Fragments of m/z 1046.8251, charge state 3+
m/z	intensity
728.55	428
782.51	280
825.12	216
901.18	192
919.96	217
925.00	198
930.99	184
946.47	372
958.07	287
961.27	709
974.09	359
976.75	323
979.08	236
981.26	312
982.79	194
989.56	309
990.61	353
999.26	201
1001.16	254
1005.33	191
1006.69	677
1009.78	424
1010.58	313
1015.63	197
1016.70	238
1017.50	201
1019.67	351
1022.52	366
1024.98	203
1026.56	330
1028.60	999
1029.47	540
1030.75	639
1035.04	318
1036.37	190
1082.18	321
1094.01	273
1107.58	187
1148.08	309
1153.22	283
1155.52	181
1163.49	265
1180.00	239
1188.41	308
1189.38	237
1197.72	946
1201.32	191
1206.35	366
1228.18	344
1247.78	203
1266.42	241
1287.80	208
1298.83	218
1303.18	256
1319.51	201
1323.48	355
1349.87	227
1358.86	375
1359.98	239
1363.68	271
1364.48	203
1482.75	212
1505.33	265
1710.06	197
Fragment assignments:
* 728.55 = y6
* 999.26 = b18²⁺
* 1206.35 = b22²⁺
* 1287.80 = b23²⁺
* 1323.48 = b24²⁺
* 1358.86 = b25²⁺
* 1349.87 = b25-H2O²⁺
Putative peptide: QTVVSDGQYNYNNLLDATVDTVYAAM[Oxidation]EK, 0.60 / other, 0.40

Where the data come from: The sample under study is from Selaginella moellendorffii. Conditions of this sample: run type: fraction series; material: green tissue; extract: native protein extract, size exclusion chromatography; fraction: SEC fraction 40. Proteolysis: trypsin. Recorded on Orbitrap Fusion Lumos. Fragments were measured at unit resolution, so match them within 0.5 m/z.